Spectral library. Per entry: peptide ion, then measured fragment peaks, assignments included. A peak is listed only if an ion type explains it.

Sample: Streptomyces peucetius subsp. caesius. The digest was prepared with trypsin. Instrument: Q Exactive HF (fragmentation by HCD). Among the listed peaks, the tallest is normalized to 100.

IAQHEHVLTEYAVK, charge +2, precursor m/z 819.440
129.102	63	y1-H2O
130.086	54	y1-NH3
136.076	54	imm(Y)
147.113	91	y1
246.182	75	y2
249.099	21	int. HE-H2O
267.110	25	int. HE
317.219	45	y3
422.252	29	a4
450.244	26	b4
480.284	37	y4
506.274	27	b9-H2O++
515.278	28	b9++
570.792	44	b10-H2O++
579.291	49	b5
579.800	100	b10++
661.328	53	b11++
663.346	24	y11++
696.851	28	b12++
710.372	25	y6
716.349	43	b6
718.372	29	y12-H2O++
718.864	29	y12-NH3++
762.899	29	y13++
815.415	68	b7
823.457	44	y7
922.526	28	y8
928.506	38	b8
1059.577	65	y9
1158.589	33	b10
1188.631	45	y10
1321.663	31	b11
1325.686	25	y11
1392.698	38	b12
Conf.: 99%